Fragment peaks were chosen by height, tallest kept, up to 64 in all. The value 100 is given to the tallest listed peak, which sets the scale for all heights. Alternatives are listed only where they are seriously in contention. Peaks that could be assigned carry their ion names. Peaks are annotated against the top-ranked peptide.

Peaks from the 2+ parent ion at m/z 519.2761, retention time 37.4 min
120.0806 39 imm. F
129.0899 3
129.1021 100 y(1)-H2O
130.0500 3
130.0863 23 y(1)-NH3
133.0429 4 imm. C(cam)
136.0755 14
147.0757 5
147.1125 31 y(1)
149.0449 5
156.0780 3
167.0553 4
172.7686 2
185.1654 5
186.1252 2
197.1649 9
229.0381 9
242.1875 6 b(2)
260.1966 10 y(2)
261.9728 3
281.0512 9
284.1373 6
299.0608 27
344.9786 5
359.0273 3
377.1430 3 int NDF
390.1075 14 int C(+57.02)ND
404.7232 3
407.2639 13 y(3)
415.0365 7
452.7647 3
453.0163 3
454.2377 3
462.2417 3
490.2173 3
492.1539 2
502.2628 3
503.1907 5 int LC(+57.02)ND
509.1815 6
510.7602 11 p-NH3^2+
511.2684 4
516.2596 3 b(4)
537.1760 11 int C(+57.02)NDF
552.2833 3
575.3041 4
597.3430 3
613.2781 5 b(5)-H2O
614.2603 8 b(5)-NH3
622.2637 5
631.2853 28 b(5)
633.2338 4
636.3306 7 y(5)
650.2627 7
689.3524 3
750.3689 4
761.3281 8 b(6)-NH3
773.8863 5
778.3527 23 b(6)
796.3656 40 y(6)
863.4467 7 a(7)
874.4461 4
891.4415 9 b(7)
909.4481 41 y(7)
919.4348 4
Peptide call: KLC(+57.02)NDFLK - 99%
Chemical formula: C46H76N12O13S; Theoretical neutral mass: 1036.5376 Da; Error: +0.1 ppm; Bonds covered: 7 of 7; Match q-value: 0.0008; Source protein: Uncharacterized protein KIAA0513 (KIAA0513, O60268); Position in protein: 378-385

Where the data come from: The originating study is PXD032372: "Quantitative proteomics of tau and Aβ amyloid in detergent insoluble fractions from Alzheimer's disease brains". Source species: Homo sapiens. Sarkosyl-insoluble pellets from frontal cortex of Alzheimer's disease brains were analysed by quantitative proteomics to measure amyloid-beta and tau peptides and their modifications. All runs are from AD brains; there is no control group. Conditions of this sample: material: frontal cortex; clinical group: Alzheimer's disease. For digestion, Lys-N was used. Data were collected with HCD fragmentation on Orbitrap Eclipse.